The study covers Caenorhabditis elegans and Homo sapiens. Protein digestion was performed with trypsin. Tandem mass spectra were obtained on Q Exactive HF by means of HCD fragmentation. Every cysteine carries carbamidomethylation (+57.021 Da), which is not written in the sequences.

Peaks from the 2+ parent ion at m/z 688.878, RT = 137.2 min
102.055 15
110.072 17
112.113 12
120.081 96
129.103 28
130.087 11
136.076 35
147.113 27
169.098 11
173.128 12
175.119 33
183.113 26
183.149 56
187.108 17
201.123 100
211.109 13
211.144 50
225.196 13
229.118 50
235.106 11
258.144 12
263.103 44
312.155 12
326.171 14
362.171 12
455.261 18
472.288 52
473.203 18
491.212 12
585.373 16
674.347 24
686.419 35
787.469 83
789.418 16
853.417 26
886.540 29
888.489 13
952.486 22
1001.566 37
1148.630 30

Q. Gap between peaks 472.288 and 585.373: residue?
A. Observed 113.085, residue mass 113.084, matched to leucine or isoleucine (L/I).

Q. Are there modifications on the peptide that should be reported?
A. No, nothing to report.

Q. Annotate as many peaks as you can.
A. 175.119 (y1 +R), 472.288 (y4 +PSI), 585.373 (y5 +L), 686.419 (y6 +T), 787.469 (y7 +T), 886.540 (y8 +V), 1001.566 (y9 +D), 1148.630 (y10 +F), 229.118 (b2 +EV), 491.212 (b4 +FD), 455.261 (y4-NH3), 211.109 (b2-H2O), 473.203 (b4-H2O), 102.055 (a1), 201.123 (a2), 183.149 (internal-LP-CO), 211.144 (internal-LP), 235.106 (internal-FD-CO), 263.103 (internal-FD), 362.171 (internal-VFD), 120.081 (immonium F)

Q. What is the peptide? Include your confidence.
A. EVFDVTTLPSIR (confident, 99%)

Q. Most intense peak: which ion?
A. mz=201.123; ion=a2; description=the first 2 residues (EV), charge 1+, minus CO